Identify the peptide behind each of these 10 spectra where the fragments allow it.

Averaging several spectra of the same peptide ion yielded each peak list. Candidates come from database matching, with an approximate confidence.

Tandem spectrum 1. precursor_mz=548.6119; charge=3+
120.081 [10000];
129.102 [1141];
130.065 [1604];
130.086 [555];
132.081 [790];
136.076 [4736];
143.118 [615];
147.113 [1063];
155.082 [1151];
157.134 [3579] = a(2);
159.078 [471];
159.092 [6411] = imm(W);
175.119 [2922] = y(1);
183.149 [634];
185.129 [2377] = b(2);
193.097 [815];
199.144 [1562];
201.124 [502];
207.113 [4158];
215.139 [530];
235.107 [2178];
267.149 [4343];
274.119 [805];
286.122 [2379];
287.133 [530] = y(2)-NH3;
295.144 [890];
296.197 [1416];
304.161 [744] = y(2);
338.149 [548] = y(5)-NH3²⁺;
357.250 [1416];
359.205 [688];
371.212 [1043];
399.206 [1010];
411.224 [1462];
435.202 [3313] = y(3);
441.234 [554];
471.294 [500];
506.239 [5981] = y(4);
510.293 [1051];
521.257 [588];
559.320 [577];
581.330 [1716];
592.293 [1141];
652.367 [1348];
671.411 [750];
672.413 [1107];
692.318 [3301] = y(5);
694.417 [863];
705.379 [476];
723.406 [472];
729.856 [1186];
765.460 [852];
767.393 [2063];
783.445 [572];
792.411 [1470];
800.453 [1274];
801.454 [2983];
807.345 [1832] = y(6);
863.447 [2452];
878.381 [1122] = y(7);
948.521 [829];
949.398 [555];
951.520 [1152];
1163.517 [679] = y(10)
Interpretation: IAPK[Propionamide]DVAADWAMER (0.99)
Explained intensity: 31%
Backbone bonds with an ion: 9 of 13
Residues the ladder does not order: I1-A2, P3-K4, D5-A7

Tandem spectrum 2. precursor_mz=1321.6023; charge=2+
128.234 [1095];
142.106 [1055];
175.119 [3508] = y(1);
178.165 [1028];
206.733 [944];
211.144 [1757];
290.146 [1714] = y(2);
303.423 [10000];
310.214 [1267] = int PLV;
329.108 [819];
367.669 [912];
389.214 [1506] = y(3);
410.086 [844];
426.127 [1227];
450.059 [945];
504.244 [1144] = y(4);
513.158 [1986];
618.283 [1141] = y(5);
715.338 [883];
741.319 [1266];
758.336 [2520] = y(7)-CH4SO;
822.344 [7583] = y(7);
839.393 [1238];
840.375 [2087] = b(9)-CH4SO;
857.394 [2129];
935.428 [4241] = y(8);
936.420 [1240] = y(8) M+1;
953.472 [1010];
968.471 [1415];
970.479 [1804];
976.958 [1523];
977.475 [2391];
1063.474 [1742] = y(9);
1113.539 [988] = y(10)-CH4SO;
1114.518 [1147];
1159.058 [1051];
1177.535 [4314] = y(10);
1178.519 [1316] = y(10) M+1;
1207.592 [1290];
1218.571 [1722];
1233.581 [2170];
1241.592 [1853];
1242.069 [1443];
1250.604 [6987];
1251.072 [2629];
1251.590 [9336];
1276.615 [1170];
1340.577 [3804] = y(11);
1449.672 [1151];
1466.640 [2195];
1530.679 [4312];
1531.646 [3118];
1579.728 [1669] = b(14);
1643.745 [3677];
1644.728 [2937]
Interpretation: M[Oxidation]SNNGSSPLVLWYNQLGM[Oxidation]NDVDR (0.85); MSNNGSSPLVLW[Oxidation]YNQLGM[Oxidation]NDVDR (0.05)
The site of the modification is ambiguous.
Explained intensity: 33%
Backbone bonds with an ion: 10 of 22
From protein: Phosphoenolpyruvate synthase (ppsA, P23538)
Residues the ladder does not order: M1-W12, G17-M18

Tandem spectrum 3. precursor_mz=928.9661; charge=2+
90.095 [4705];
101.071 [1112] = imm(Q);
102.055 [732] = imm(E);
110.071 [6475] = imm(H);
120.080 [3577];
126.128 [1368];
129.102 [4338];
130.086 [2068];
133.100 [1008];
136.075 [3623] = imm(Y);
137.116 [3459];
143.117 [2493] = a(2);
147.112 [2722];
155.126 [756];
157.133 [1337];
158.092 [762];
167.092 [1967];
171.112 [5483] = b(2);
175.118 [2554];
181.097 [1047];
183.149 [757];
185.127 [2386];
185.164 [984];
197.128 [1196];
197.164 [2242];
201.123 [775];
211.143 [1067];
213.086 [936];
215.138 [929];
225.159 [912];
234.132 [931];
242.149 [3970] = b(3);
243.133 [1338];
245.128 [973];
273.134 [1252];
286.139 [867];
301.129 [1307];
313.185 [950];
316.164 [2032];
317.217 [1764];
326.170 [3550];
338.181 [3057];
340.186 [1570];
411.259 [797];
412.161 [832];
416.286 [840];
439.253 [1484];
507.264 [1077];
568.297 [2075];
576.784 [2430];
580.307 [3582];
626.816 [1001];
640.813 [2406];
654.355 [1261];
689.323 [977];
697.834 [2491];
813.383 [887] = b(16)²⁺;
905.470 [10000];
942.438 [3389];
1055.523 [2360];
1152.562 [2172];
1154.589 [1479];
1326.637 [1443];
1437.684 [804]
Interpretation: VAALEGDVLGSYQH[Carbamidomethyl]GAR[Carbamidomethyl] (0.40); VAALE[Carbamidomethyl]GDVLGSYQHGAR[Carbamidomethyl] (0.10); VAALEGD[Carbamidomethyl]VLGSYQHGAR[Carbamidomethyl] (0.10)
The site of the modification is ambiguous.

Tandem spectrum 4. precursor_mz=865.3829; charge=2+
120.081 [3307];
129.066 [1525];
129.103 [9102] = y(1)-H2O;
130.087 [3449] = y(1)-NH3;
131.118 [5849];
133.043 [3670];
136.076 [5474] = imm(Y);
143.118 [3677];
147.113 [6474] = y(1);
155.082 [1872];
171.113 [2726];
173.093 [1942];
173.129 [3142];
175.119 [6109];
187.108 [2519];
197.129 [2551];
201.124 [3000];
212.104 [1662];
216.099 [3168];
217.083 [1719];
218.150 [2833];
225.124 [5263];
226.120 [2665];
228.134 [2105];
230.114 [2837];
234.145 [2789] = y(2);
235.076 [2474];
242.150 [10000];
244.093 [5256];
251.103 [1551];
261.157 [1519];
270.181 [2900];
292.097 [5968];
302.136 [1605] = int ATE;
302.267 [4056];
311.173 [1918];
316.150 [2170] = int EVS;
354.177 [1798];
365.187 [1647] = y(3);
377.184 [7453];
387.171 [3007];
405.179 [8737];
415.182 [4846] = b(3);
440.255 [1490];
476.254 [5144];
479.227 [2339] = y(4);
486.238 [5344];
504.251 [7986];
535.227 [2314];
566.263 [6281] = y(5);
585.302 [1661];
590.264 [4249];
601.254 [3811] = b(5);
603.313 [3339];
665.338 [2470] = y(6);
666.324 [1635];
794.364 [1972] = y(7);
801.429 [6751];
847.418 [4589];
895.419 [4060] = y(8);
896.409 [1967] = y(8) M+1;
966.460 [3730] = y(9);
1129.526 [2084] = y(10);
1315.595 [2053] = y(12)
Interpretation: [Carboxymethyl]-IQDADYATEVSNMSK (0.99)
Explained intensity: 29%
Backbone bonds with an ion: 11 of 14
From protein: Flagellin (fliC, P04949)
Residues the ladder does not order: I1-D3, A4-D5

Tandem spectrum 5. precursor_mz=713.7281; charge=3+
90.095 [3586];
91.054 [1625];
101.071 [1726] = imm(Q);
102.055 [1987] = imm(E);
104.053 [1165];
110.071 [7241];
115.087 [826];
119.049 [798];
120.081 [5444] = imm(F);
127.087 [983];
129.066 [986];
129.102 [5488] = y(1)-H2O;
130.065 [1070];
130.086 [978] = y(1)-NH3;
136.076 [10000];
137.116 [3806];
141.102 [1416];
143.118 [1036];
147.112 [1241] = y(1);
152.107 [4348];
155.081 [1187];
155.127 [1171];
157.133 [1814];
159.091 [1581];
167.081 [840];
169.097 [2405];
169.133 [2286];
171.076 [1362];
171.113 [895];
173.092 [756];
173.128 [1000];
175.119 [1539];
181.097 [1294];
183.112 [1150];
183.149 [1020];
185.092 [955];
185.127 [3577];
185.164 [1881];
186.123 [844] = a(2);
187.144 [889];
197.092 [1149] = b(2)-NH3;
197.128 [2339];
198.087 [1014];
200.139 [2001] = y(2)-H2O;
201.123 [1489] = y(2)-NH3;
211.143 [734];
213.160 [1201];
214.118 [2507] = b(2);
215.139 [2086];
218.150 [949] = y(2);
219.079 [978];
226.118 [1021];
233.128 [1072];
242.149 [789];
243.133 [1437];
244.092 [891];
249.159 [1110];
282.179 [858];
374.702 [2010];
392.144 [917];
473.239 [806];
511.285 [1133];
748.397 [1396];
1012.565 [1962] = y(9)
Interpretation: VNLK[Crotonyl]FEEAKPVLEDQLAK (0.45); VNLKFEEAK[Crotonyl]PVLEDQLAK (0.15)
The site of the modification is ambiguous.

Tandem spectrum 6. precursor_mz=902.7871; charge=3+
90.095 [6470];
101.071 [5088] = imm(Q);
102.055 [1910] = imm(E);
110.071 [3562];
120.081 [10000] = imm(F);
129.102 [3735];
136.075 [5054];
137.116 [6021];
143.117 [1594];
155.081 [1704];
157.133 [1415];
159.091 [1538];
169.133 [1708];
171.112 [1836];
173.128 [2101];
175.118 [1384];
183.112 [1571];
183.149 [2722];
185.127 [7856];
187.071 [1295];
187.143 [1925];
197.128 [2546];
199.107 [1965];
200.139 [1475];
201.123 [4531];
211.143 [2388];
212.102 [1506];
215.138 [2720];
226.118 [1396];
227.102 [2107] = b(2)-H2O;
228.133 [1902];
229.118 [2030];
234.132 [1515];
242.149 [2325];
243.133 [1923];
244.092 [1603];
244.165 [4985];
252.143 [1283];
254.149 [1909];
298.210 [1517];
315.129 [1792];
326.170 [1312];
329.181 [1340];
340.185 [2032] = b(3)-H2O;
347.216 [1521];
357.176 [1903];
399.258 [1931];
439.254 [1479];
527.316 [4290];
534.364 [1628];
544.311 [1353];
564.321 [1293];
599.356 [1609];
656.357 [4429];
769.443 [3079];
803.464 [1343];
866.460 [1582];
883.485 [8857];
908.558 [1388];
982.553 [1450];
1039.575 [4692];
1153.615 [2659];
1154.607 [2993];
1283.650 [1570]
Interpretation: DK[Deamidated]LAQFTSLQADLEN[Deamidated]GVNLEQTIR[Deamidated] (0.10); DK[Deamidated]LAQFTSLQ[Deamidated]ADLEN[Deamidated]GVNLEQTIR (0.05); DK[Deamidated]LAQ[Deamidated]FTSLQADLEN[Deamidated]GVNLEQTIR (0.05); DK[Deamidated]LAQFTSLQADLEN[Deamidated]GVNLEQ[Deamidated]TIR (0.05)
The site of the modification is ambiguous.

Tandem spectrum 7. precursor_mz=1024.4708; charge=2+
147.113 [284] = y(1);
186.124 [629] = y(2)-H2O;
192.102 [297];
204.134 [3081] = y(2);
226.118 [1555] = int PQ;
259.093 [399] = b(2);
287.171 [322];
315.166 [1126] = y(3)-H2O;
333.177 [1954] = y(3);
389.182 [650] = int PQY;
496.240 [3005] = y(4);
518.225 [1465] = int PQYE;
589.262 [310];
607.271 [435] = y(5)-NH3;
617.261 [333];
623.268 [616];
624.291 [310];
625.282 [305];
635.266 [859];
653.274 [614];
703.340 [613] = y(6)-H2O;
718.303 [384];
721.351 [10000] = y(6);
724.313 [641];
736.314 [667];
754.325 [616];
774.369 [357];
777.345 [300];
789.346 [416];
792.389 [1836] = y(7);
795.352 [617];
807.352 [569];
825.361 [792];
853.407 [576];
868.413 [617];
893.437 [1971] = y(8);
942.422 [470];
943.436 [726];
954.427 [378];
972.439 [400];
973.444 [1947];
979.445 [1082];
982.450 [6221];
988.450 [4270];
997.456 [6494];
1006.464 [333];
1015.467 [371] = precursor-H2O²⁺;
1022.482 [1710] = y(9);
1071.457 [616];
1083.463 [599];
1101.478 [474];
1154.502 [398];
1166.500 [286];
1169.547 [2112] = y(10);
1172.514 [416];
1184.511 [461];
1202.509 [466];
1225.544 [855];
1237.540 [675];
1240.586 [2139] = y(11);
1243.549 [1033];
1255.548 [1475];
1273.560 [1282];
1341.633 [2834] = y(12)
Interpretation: EETGK[Hex]TAFETAPQYEGK (0.99)
Explained intensity: 48%
Backbone bonds with an ion: 12 of 16
From protein: Ketol-acid reductoisomerase (NADP(+)) (ilvC, P05793)
Residues the ladder does not order: T3-K5, P12-Q13

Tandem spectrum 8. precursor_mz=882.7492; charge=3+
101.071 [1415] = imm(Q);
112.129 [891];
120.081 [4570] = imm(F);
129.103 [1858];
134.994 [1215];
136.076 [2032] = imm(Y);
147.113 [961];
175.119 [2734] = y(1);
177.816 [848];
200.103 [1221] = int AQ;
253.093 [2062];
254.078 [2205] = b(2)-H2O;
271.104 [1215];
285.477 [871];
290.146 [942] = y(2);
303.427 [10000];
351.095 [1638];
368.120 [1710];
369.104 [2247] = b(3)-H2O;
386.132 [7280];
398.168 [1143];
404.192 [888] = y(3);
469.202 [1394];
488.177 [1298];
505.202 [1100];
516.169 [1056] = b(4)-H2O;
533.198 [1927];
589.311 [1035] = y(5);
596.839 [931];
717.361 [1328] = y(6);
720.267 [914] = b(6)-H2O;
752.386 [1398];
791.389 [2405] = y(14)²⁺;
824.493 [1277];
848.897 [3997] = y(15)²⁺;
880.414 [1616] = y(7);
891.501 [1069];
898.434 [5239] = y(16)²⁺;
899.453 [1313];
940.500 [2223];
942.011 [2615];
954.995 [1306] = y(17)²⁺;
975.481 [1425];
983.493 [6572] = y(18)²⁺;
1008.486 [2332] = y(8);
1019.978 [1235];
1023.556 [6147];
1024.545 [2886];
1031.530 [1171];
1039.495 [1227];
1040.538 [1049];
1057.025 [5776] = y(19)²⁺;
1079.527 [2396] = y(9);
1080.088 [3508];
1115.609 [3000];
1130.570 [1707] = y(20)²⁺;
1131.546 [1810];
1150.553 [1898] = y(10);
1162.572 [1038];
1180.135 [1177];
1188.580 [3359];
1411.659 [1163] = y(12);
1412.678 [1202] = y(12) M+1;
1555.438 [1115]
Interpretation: [Carbamyl]-NNDFFGLVDGLNFAAQYQGKNDR (0.99)
Explained intensity: 43%
Backbone bonds with an ion: 17 of 22
From protein: Putative outer membrane porin protein NmpC (nmpC, P21420)
Residues the ladder does not order: N1-D3, G10-L11, N12-F13, G19-K20

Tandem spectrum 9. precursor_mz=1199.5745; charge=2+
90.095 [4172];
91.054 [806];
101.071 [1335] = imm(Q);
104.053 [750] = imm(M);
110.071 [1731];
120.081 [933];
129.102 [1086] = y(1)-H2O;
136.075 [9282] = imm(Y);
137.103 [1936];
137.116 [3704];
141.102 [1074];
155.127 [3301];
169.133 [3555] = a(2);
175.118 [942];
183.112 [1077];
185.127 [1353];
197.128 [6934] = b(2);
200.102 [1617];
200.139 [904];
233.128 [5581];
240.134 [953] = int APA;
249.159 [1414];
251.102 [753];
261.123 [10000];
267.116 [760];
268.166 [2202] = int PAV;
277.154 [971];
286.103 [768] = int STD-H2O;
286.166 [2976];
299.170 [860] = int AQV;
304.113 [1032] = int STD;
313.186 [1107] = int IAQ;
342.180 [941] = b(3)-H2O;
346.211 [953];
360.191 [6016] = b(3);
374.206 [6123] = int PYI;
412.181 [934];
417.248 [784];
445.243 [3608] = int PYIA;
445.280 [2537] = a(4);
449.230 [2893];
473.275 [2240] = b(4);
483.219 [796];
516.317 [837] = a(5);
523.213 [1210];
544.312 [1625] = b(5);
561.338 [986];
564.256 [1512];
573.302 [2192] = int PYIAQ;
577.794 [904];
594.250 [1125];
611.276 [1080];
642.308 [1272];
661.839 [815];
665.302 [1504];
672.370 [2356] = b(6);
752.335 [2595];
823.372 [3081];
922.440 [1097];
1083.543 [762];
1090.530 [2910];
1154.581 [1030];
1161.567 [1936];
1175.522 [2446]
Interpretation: VPYIAQVM[Carbamidomethyl]NDAPAVASTDYM[Carbamidomethyl]K (0.70); VPYIAQVM[Carbamidomethyl]NDAPAVASTD[Carbamidomethyl]YMK (0.05)
The site of the modification is ambiguous.

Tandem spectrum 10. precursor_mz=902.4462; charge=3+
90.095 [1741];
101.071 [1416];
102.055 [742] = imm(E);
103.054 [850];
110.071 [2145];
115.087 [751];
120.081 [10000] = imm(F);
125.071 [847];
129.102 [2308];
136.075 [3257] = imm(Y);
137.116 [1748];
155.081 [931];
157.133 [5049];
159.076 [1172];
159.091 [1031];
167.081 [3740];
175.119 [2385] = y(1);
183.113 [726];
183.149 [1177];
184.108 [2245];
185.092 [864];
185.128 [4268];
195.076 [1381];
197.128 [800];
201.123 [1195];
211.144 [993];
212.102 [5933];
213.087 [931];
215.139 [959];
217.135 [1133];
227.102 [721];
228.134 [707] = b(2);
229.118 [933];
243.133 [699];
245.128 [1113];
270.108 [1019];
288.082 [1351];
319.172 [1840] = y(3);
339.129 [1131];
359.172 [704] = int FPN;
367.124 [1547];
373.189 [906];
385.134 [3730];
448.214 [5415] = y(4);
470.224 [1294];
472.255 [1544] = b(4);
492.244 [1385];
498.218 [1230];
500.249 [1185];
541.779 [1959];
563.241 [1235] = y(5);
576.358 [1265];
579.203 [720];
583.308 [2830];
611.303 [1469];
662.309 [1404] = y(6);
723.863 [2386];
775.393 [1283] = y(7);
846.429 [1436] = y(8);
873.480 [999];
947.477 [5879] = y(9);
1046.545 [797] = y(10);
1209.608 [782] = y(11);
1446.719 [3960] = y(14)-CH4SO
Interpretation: [Carbamyl]-AIFPNPNGDLLPGM[Oxidation]YVTALVDEGSR (0.98)
Explained intensity: 36%
Backbone bonds with an ion: 12 of 24
From protein: Multidrug resistance protein MdtE (mdtE, P37636)
Residues the ladder does not order: A1-I2, F3-P4, N5-M14, G23-S24

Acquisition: The sample material stems from Escherichia coli. Fragmentation mode: HCD.